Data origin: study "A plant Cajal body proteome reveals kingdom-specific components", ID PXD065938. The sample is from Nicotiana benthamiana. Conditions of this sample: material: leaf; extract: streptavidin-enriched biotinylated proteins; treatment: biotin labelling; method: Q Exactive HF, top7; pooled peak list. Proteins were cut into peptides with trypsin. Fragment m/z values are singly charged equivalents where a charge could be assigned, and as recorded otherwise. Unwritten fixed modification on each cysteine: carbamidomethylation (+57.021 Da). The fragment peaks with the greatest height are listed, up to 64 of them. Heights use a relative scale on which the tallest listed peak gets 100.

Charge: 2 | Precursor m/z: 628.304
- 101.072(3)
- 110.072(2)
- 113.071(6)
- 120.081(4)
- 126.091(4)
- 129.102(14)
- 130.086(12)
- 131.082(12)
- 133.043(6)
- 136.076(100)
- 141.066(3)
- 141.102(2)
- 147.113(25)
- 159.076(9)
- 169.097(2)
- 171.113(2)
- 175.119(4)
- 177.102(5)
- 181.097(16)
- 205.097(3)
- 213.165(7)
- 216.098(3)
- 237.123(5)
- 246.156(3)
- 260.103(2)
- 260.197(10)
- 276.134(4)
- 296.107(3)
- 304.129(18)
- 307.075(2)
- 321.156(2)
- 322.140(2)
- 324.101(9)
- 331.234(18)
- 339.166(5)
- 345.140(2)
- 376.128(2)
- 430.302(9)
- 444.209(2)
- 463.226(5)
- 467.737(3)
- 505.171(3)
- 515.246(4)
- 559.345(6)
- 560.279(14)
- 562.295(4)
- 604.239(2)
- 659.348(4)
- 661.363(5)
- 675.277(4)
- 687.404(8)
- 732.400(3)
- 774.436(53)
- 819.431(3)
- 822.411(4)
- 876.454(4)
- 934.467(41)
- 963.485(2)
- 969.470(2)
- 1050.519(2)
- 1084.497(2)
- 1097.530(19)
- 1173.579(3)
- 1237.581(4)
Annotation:
m/z 147.11: y1 +K
m/z 260.20: y2 +I
m/z 331.23: y3 +A
m/z 430.30: y4 +V
m/z 559.35: y5 +E
m/z 687.40: y6 +Q
m/z 774.44: y7 +S
m/z 934.47: y8 +C
m/z 467.74: y8 2+
m/z 1097.53: y9 +Y
m/z 159.08: b2 +GT
m/z 322.14: b3 +Y
m/z 129.10: y1-H2O
m/z 130.09: y1-NH3
m/z 141.07: b2-H2O
m/z 304.13: b3-H2O
m/z 131.08: a2
m/z 171.11: internal-VA
m/z 216.10: internal-SQ
m/z 296.11: internal-YC-CO
m/z 324.10: internal-YC
m/z 345.14: internal-SQE
m/z 376.13: internal-CSQ
m/z 444.21: internal-SQEV
m/z 505.17: internal-CSQE
m/z 101.07: imm. Q
m/z 133.04: imm. C(cam)
m/z 136.08: imm. Y
Likeliest peptide: GTYCSQEVAIK (prob. 0.99)
Modifications: only the fixed ones
Molecular formula: C53H86N14O19S
Cleavages seen: 9 of 10
Neutral mass: 1254.593 Da